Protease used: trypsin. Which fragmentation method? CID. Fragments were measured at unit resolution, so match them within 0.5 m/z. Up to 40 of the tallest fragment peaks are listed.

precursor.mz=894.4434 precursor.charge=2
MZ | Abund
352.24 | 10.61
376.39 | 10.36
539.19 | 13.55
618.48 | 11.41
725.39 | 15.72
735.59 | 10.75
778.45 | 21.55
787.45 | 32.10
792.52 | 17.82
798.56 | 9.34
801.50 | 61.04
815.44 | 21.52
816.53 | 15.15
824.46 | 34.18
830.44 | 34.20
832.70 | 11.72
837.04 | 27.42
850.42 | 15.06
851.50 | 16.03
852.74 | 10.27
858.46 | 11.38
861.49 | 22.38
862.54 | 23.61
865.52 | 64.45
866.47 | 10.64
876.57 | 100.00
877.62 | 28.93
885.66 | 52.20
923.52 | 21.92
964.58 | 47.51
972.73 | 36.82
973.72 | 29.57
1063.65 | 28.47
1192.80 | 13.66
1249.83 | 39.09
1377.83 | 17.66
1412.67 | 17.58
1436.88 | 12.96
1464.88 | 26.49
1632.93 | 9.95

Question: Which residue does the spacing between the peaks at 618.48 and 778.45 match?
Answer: Subtraction gives 159.97, which matches the residue mass of cysteine (C) with carbamidomethylation (160.03).

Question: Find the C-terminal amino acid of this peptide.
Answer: Lysine, symbol K.

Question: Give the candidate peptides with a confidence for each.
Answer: DAHSQGEVVSC(+57.02)LEK(+229.16)
Confidence: 99%
Alternative assignments: none close

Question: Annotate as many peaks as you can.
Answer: 376.39 (y1); 539.19 (b5); 618.48 (y3); 725.39 (b7); 778.45 (y4); 792.52 (y12-H2O++); 801.50 (y12++); 824.46 (b8); 837.04 (y13++); 865.52 (y5); 866.47 (y5 isotope); 885.66 (p-H2O++); 923.52 (b9); 964.58 (y6); 1063.65 (y7); 1192.80 (y8); 1249.83 (y9); 1377.83 (y10); 1412.67 (b13); 1464.88 (y11)